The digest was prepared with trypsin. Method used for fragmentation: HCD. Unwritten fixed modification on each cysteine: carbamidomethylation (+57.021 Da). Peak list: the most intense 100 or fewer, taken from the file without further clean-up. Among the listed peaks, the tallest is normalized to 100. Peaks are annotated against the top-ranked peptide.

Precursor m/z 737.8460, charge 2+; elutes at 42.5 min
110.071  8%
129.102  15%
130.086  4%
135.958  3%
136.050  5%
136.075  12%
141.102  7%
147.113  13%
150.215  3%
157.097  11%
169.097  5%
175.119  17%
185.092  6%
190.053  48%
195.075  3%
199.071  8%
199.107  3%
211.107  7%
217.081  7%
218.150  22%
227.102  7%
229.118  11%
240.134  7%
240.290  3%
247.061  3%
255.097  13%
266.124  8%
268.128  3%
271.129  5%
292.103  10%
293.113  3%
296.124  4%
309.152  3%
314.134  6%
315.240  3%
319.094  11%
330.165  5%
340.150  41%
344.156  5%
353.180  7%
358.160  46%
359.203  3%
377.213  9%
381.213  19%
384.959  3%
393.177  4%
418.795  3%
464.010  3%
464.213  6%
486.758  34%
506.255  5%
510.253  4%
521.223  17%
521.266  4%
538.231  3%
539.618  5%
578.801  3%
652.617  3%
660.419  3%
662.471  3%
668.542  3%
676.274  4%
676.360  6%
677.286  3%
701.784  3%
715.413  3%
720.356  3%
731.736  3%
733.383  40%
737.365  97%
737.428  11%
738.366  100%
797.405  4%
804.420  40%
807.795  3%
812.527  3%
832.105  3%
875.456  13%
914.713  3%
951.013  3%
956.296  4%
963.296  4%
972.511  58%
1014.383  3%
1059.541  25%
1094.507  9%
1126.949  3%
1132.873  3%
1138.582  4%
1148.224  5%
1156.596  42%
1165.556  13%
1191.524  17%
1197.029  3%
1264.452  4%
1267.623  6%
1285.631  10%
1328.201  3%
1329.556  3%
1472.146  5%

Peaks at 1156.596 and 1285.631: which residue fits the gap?
The step is 129.035; glutamate (E) has residue mass 129.043 and matches it.

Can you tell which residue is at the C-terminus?
Arginine (R).

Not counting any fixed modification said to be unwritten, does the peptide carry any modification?
Yes. Present: acetylation on the N-terminus and oxidation on M1.

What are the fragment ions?
175.119 is y1 +R, 377.213 is y3 +TT, 506.255 is y4 +E, 676.360 is y6 +GL, 733.383 is y7 +G, 804.420 is y8 +A, 875.456 is y9 +A, 972.511 is y10 +P, 486.758 is y10²⁺, 1059.541 is y11 +S, 1156.596 is y12 +P, 578.801 is y12²⁺, 1285.631 is y13 +E, 190.053 is b1 +[+42.0106]-M[+15.9949], 319.094 is b2 +E, 359.203 is y3-H2O, 521.266 is y11-H2O²⁺, 1138.582 is y12-H2O, 1267.623 is y13-H2O, 255.097 is b2-CH4SO, 141.102 is int. PA-CO, 157.097 is int. PS-CO, 169.097 is int. PA, 185.092 is int. PS, 199.107 is int. EP-CO, 227.102 is int. EP, 240.134 is int. PAA, 296.124 is int. EPS-H2O, 314.134 is int. EPS, 353.180 is int. PSPA

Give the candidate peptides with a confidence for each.
* [+42.0106]-M[+15.9949]EPSPAAGGLETTR (0.99)

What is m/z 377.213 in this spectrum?
The m/z 377.213 peak is y3, meaning the last 3 residues (TTR), charge 1+.